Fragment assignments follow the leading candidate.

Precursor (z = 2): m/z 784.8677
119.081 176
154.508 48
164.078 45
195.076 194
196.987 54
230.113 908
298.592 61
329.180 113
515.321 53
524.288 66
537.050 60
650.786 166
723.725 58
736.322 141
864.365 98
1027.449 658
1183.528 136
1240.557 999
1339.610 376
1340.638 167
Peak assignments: 736.32 y7, 864.37 y8 +Q, 1027.45 y9 +Y, 1183.53 y11 +GV, 1240.56 y12 +G, 1339.61 y13 +V, 230.11 b2 +TQ, 329.18 b3 +V, 524.29 b6-H2O
Plausible peptides:
- TQVGGVYQNSS[Formyl]STGR | 0.10
- TQVGGVYQNSSS[Formyl]TGR | 0.10
- TQVGGVYQNS[Formyl]SSTGR | 0.10
- TQVGGVYQNSSST[Formyl]GR | 0.05
- other | 0.65

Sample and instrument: The origin of the sample is Flavobacterium johnsoniae. Sample conditions: strain: CJ1827 (streptomycin-resistant derivative of ATCC 17061); material: cell lysate; medium: Casitone Yeast Extract (CYE); extract: anti-GFP co-immunoprecipitation after DSSO cross-linking. The peptides come from proteins digested with trypsin. Spectra from Q Exactive Plus. Fragment m/z values are singly charged equivalents where a charge could be assigned, and as recorded otherwise.